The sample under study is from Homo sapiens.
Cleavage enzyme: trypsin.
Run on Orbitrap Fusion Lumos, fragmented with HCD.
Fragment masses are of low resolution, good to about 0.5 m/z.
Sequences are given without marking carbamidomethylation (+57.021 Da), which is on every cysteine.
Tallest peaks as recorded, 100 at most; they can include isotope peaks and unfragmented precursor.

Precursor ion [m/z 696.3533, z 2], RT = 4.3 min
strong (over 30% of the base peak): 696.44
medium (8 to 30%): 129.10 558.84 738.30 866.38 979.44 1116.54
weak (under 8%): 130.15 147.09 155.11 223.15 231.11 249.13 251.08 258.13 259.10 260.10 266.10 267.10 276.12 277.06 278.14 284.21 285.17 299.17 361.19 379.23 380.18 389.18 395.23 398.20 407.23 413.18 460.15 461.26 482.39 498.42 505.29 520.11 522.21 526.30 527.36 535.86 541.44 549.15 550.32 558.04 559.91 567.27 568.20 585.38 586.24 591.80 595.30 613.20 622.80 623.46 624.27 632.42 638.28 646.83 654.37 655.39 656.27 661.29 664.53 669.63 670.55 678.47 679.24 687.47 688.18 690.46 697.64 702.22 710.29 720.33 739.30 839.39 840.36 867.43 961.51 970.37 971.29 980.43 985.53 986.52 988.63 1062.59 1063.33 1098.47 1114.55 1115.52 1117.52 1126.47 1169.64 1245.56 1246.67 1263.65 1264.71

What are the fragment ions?
147.09 y_1 | 278.14 y_2 | 407.23 y_3 | 522.21 y_4 | 738.30 y_6 | 866.38 y_7 | 979.44 y_8 | 1116.54 y_9 | 558.84 y_9++ | 622.80 y_10++ | 276.12 b_2 | 413.18 b_3 | 526.30 b_4 | 654.37 b_5 | 985.53 b_8 | 1114.55 b_9 | 1245.56 b_10 | 129.10 y_1-H2O | 389.18 y_3-H2O | 720.33 y_6-H2O | 961.51 y_8-H2O | 1098.47 y_9-H2O | 258.13 b_2-H2O | 259.10 b_2-NH3 | 395.23 b_3-H2O | 687.47 precursor-H2O++ | 527.36 b_4 M+1 | 739.30 y_6 M+1 | 867.43 y_7 M+1 | 980.43 y_8 M+1 | 986.52 b_8 M+1 | 1115.52 b_9 M+1 | 1117.52 y_9 M+1 | 1246.67 b_10 M+1

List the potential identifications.
FKHLKSEDEMK
Conf.: almost certain
Close rivals: none